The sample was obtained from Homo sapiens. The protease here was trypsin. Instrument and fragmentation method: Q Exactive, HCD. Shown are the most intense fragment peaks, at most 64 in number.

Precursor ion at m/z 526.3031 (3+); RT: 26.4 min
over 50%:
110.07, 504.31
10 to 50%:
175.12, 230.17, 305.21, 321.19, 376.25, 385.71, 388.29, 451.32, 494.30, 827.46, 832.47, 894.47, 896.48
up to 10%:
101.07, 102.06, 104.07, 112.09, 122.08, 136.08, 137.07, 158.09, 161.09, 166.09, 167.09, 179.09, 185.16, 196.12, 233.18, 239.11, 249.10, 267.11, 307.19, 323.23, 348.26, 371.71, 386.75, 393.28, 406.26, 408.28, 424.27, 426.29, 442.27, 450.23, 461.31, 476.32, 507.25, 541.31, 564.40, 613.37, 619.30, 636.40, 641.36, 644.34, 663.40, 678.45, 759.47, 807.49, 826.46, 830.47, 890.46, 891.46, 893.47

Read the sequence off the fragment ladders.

The neutral mass is 1575.887 Da for the 3+ precursor at m/z 526.3031.

Stepping through the y ions from the C-terminus, beginning from water plus a proton (19.018):
y1 451.32: +432.30 = K(+304.21)
y2 564.40: +113.08 = L/I
y3 678.45: +114.05 = N
y4 807.49: +129.04 = E
Last y ion to whole peptide (MH+): 769.40 = a stretch that the mass alone does not identify

b ladder as read from the N-terminus, with a proton (1.007) as the base:
b1 376.25: +375.24 = A with the terminal +304.21
b2 504.31: +128.06 = Q
b3 641.36: +137.05 = H

The complement of y 807.49 lies 129.05 from b 641.36: E

Assigned peptide (tmtpro)-AQHEENIK(tmtpro), theoretical mass 1575.887 Da. The masses do not tell L from I, so that choice is not read from the ladders.

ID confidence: 99%
Peak assignments:
* 101.07 = immonium Q
* 102.06 = immonium E
* 110.07 = immonium H
* 239.11 = internal-HE-CO
* 249.10 = internal-HE-H2O
* 267.11 = internal-HE
* 305.21 = whole tag
* 321.19 = b_3^2+
* 348.26 = a_1
* 376.25 = b_1
* 385.71 = b_4^2+
* 450.23 = b_5^2+
* 451.32 = y_1
* 476.32 = a_2
* 504.31 = b_2
* 507.25 = b_6^2+
* 564.40 = y_2
* 613.37 = a_3
* 641.36 = b_3
* 678.45 = y_3
* 807.49 = y_4